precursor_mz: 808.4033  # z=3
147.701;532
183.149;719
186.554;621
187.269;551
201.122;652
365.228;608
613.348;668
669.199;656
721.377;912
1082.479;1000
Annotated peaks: 201.122 -> b2+, 721.377 -> y6+
Call: TVQEPQGSM(ox)SIAASLVSEDTKTK
Estimated probability: 0.60
Alternative assignments: anything else (confidence 0.40)

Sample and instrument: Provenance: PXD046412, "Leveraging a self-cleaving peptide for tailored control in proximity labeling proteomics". The sample analysed here came from Homo sapiens. Sample conditions: material: cells; extract: streptavidin pull-down of biotinylated proteins. Proteins were digested with trypsin. Mass spectrometer: Q Exactive HF. Processing: isotope clusters collapsed and converted to charge 1; other peaks left as measured.